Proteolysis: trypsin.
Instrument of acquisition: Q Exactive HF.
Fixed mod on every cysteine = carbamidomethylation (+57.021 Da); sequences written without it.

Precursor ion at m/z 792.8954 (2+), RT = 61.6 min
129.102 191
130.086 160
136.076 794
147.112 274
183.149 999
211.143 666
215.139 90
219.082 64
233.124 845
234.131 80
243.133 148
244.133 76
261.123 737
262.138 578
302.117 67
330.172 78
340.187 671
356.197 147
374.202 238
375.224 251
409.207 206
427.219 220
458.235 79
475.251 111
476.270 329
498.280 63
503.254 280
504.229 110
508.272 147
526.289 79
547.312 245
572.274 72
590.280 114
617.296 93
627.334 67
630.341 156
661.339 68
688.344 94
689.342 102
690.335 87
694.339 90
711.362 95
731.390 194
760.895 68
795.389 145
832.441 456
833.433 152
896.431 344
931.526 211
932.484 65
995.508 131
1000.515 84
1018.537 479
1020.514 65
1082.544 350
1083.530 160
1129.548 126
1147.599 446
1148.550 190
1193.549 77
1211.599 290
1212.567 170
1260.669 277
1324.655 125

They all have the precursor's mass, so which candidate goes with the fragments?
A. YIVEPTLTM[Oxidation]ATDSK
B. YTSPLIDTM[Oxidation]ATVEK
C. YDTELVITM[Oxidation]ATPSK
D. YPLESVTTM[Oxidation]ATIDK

(D)
Matches among the b and y ions: 2 for A, 7 for B, 2 for C and 18 for D.

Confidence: 99%
Annotation: internal PL-CO = 183.149, a2+ = 233.124, Imm-Y = 136.076, b2+ = 261.123, internal PLE = 340.187, internal PL = 211.143, y2+ = 262.138, y10-CH4SO+ = 1018.537, y8-CH4SO+ = 832.441, y10+ = 1082.544, y8+ = 896.431, y4+ = 476.270, y11+ = 1211.599, b4+ = 503.254, y12-CH4SO+ = 1260.669, y1+ = 147.112, y3+ = 375.224, y5+ = 547.312, b3+ = 374.202, internal PLES = 427.219, y7-CH4SO+ = 731.390, y1-H2O+ = 129.102, y1-NH3+ = 130.086, y6-CH4SO+ = 630.341, internal LE = 243.133, b3-H2O+ = 356.197, y7+ = 795.389, y9+ = 995.508, y12+ = 1324.655, b5+ = 590.280, a4+ = 475.251, b6+ = 689.342, y13++ = 711.362, y6+ = 694.339, internal TI = 215.139, internal PLESV = 526.289, y11-H2O+ = 1193.549, y2-H2O+ = 244.133, b5-H2O+ = 572.274, parent-CH4SO++ = 760.895, internal PLESVT = 627.334